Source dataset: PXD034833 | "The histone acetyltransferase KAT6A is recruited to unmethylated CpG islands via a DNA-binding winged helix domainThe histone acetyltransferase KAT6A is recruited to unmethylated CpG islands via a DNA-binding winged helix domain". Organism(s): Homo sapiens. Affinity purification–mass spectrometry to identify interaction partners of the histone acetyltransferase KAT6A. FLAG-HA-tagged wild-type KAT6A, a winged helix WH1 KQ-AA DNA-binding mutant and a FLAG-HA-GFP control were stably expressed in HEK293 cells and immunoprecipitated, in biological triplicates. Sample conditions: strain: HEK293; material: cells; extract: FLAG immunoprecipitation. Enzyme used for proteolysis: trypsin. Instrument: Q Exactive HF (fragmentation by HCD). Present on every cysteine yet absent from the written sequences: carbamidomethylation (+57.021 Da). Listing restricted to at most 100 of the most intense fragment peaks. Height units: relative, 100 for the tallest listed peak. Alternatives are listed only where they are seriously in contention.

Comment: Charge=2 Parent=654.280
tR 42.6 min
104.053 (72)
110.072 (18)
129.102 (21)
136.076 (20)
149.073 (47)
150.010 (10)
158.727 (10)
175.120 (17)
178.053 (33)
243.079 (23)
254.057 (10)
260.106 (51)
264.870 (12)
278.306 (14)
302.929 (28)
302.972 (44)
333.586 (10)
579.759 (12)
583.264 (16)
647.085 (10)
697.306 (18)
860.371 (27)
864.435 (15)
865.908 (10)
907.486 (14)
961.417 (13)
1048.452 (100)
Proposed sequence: MQSTYNYNMR
Posterior probability: 99%
Other candidates: n/a
PTMs: none
Chemical formula: C54H82N16O18S2
Backbone bonds with an ion: 6 of 9
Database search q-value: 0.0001
Order not shown by the fragments: M1-Q2, Y7-M9
Explained peaks: {"104.053": "M immonium", "136.076": "Y immonium", "175.120": "y1", "243.079": "b2-NH3", "260.106": "b2", "579.759": "y9-H2O(2+)", "583.264": "y4", "697.306": "y5", "860.371": "y6", "961.417": "y7", "1048.452": "y8"}